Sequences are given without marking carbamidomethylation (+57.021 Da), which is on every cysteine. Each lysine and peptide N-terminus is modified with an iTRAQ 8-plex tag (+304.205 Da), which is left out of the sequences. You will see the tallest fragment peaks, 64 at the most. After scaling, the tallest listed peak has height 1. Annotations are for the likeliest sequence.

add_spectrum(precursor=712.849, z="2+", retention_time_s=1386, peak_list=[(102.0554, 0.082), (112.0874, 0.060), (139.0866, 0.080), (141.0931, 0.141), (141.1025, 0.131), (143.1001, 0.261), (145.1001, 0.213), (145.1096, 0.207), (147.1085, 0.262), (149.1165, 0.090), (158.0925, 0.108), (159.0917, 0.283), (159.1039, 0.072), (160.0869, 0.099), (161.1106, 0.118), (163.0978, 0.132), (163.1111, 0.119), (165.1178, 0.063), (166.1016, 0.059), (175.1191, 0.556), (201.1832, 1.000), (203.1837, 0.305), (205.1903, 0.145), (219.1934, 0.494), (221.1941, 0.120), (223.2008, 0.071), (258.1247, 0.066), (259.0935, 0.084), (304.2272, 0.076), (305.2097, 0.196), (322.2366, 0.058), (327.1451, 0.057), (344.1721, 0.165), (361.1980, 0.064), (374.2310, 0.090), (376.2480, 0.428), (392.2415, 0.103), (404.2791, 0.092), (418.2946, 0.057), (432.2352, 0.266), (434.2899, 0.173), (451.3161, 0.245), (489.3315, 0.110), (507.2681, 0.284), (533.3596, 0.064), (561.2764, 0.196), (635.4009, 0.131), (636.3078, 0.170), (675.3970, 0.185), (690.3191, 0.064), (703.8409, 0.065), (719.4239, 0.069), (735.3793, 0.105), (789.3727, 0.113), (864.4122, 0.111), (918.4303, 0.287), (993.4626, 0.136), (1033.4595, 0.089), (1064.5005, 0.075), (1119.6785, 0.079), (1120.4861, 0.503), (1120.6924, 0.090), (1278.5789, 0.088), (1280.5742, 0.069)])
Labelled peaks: y(1) (175.1191), y(2) (361.1980), y(3) (432.2352), y(4) (561.2764), y(5) (690.3191), y(7) (918.4303), y(8) (1033.4595), b(1) (392.2415), b(2) (507.2681), b(3) (636.3078), b(4) (735.3793), b(5) (864.4122), b(6) (993.4626), b(7) (1064.5005), y(1)-NH3 (158.0925), y(2)-NH3 (344.1721), precursor-H2O++ (703.8409), E immonium (102.0554), R-NH3 immonium (112.0874), W immonium (159.0917), intact tag (305.2097)
Proposed peptide: SDEVEEAWR (0.99)
Modified residues: only the fixed ones
Calculated monoisotopic mass: 1423.6886 Da
Share of listed intensity explained: 33%
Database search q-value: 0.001
From protein: Glucose-6-phosphate 1-dehydrogenase (zwf, B0JT83)
Protein positions: 456-464
Taxon: Microcystis aeruginosa
Residues the ladder does not order: none

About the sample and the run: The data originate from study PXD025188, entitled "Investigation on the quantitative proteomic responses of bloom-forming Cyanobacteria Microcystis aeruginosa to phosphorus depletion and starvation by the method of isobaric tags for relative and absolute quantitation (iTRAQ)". Sample origin: Microcystis aeruginosa. Experimental condition: strain: FACHB-905; material: cells; medium: BG-11 with varied phosphorus; time: 7 days; mixed conditions: phosphorus 5.4 mg/L (2 replicates), 0.054 mg/L (3 replicates), 0 mg/L (3 replicates); fraction: SCX fraction 6. Digestion of the proteins employed trypsin. Fragmentation: HCD; instrument: Q Exactive HF.